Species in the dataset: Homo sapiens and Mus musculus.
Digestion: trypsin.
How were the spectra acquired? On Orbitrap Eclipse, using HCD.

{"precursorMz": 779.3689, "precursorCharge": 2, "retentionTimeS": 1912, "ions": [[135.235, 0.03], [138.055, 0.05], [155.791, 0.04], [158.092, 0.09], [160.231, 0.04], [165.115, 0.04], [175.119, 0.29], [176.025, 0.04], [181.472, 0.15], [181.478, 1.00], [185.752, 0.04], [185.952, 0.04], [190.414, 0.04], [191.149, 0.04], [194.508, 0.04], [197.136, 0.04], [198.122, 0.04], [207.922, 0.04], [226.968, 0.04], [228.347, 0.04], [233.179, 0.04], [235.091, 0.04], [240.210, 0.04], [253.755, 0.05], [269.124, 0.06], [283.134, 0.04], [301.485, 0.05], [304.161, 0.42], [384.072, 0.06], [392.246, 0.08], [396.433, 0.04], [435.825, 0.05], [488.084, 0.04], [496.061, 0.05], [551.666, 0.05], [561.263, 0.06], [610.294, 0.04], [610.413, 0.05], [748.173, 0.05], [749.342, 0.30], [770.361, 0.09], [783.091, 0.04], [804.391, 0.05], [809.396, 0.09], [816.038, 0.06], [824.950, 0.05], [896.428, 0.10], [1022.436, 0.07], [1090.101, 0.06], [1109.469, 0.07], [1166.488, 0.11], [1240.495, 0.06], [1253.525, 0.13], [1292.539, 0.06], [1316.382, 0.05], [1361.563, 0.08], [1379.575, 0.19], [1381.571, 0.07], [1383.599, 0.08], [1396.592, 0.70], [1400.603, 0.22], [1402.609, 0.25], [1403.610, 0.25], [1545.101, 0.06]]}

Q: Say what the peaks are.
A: 175.119 is y1 +R, 304.161 is y2 +E, 561.263 is y5 +GAE, 749.342 is y7 +ST, 1022.436 is y10 +GSE, 1109.469 is y11 +S, 1166.488 is y12 +G, 392.246 is b1 +[+304.2071]-S, 809.396 is b6, 896.428 is b7 +S, 158.092 is y1-NH3, 770.361 is prec-H2O++

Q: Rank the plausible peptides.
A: [+304.2071]-SGSGSESTGAEER
Confidence in the match: 99%

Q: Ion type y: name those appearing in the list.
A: y1, y2, y5, y7, y10, y11 and y12.